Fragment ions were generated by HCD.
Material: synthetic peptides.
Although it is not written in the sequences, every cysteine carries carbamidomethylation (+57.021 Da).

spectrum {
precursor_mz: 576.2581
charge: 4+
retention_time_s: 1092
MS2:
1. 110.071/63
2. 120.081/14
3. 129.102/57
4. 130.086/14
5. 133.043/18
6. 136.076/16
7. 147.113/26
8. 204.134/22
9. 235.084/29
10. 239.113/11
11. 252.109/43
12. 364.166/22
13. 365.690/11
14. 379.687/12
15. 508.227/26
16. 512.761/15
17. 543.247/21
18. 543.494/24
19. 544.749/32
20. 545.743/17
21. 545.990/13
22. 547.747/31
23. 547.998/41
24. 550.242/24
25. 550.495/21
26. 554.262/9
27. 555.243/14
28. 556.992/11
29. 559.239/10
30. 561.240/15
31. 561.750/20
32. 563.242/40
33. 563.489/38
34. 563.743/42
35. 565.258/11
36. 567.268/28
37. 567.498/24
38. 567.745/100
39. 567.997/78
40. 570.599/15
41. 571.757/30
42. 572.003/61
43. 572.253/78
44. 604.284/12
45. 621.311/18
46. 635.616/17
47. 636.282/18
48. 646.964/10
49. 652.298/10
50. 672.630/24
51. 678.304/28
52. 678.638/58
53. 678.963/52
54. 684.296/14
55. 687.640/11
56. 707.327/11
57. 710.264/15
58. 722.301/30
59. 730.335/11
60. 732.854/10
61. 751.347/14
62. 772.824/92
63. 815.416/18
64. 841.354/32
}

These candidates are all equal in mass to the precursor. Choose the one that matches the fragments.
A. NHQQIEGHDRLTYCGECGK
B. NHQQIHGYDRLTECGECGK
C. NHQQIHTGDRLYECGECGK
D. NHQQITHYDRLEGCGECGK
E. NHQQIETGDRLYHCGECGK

(C)
Matches among the b and y ions: 11 for A, 13 for B, 15 for C, 12 for D and 11 for E.

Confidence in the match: 99%
Fragment ions: 147.113 (y(1)+), 204.134 (y(2)+), 364.166 (y(3)+), 710.264 (y(6)+), 636.282 (y(10)++), 722.301 (y(12)++), 772.824 (y(13)++), 841.354 (y(14)++), 561.240 (y(14)+++), 684.296 (y(17)+++), 547.747 (y(18)++++), 252.109 (b(2)+), 508.227 (b(4)+), 621.311 (b(5)+), 379.687 (b(6)++), 646.964 (b(16)+++), 129.102 (y(1)-H2O+), 130.086 (y(1)-NH3+), 235.084 (b(2)-NH3+), 604.284 (b(5)-NH3+), 571.757 (p-H2O++++), 572.003 (p-NH3++++), 110.071 (immonium H), 133.043 (immonium C(cam)), 136.076 (immonium Y), 547.998 (y(18)++++ isotope), 572.253 (p-NH3++++ isotope)